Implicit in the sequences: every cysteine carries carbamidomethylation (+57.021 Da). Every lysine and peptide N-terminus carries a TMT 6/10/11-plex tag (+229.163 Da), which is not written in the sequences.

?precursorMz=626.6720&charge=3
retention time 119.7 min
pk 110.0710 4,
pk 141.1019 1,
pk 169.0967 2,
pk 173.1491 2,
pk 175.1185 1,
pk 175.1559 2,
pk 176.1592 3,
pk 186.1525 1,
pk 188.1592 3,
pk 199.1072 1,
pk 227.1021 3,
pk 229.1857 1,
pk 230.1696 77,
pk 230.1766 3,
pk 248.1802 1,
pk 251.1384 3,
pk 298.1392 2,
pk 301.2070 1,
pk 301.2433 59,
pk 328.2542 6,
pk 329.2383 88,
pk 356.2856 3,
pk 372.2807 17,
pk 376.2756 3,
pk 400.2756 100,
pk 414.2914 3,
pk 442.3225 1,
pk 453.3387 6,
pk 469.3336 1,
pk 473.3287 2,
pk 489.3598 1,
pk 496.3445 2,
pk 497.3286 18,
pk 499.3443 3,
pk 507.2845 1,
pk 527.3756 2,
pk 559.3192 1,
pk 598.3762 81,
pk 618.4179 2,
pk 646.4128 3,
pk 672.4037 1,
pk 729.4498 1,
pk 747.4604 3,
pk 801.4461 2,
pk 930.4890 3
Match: VLGFTHEEITSM(+15.99)LR (very high, 99%)
PTMs: oxidation on M12; Formula: C80[13C]4H137N20[15N]O25S; Monoisotopic mass: 1876.9920 Da; Mass error: +1.2 ppm; Bonds covered: 7 of 13; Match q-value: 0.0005; Observed mass: 1876.994 Da; Order not shown by the fragments: H6-E7, E8-L13
Matched peaks: 175.1185 is y1 | 329.2383 is b1 | 442.3225 is b2 | 499.3443 is b3 | 646.4128 is b4 | 747.4604 is b5 | 507.2845 is b7(2+) | 559.3192 is y5-CH4SO | 672.4037 is y6-CH4SO | 801.4461 is y7-CH4SO | 930.4890 is y8-CH4SO | 729.4498 is b5-H2O | 301.2433 is a1 | 618.4179 is a4 | 110.0710 is imm. H | 230.1696 is cleaved tag

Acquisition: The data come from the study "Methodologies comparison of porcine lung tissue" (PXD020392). Biological source: Sus scrofa domesticus. Recorded for this sample: material: lung tissue; tmt mix: control and hydrogen sulfide inhalation lung samples; fraction: fraction 4. Digestion enzyme: trypsin. Spectra from Orbitrap Fusion Lumos, fragmentation method HCD.